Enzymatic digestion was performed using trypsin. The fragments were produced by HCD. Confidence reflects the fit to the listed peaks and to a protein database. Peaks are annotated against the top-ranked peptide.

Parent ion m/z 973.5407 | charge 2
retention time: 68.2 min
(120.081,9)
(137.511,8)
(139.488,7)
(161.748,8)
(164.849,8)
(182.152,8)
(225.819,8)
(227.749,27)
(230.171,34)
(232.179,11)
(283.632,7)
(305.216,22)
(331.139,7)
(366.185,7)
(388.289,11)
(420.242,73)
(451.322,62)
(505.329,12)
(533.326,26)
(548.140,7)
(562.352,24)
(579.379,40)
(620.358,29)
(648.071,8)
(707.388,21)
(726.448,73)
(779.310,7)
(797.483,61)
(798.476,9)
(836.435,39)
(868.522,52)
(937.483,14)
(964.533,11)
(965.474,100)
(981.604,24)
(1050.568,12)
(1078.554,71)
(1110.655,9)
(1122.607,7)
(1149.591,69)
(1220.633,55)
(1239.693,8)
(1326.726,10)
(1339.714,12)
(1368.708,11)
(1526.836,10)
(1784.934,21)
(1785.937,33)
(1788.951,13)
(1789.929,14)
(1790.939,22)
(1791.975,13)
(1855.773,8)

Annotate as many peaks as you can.
451.322 -> y1 +K(+304.21) | 579.379 -> y2 +Q | 726.448 -> y3 +F | 797.483 -> y4 +A | 868.522 -> y5 +A | 981.604 -> y6 +L | 1110.655 -> y7 +E | 1239.693 -> y8 +E | 1326.726 -> y9 +S | 1526.836 -> y11 +LS | 420.242 -> b1 +(+304.21)-D | 533.326 -> b2 +L | 620.358 -> b3 +S | 707.388 -> b4 +S | 836.435 -> b5 +E | 965.474 -> b6 +E | 1078.554 -> b7 +L | 1149.591 -> b8 +A | 1220.633 -> b9 +A | 562.352 -> y2-NH3 | 505.329 -> a2 | 937.483 -> a6 | 1050.568 -> a7 | 964.533 -> p-H2O++ | 120.081 -> imm. F | 305.216 -> cleaved tag

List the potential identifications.
(+304.21)-DLSSEELAAFQK(+304.21) (secure)